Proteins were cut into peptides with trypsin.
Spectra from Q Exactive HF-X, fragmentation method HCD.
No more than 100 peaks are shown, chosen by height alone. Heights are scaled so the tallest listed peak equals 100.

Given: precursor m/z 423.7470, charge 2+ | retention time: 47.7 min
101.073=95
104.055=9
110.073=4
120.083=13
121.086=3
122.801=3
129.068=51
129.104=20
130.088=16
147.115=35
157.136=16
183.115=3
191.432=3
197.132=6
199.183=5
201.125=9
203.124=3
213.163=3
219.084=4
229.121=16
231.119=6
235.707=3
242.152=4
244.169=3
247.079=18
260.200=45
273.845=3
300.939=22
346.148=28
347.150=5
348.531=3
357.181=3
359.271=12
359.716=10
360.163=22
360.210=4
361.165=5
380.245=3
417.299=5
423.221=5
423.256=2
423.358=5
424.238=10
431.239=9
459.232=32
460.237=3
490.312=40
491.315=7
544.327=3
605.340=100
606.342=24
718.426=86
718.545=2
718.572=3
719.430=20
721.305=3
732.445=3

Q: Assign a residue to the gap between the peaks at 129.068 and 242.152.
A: For a gap of 113.084, the match is leucine or isoleucine (L/I), with residue mass 113.084.

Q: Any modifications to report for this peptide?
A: The answer is no.

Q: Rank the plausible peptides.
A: GALDMVIK
Estimated confidence: confident

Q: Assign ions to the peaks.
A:
147.115  y1
260.200  y2
359.271  y3
490.312  y4
605.340  y5
718.426  y6
359.716  y6^2
129.068  b2
242.152  b3
357.181  b4
129.104  y1-H2O
130.088  y1-NH3
101.073  a2
201.125  int. LD-CO
203.124  int. MV-CO
213.163  int. VI
219.084  int. DM-CO
229.121  int. LD
231.119  int. MV
247.079  int. DM
346.148  int. DMV
360.163  int. LDM
459.232  int. LDMV
104.055  M immonium
347.150  int. DMV isotope
361.165  int. LDM isotope
460.237  int. LDMV isotope
491.315  y4 isotope
606.342  y5 isotope
719.430  y6 isotope

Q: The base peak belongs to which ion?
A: The ion observed at m/z 605.340 is y5. It represents the last 5 residues (DMVIK), charge 1+.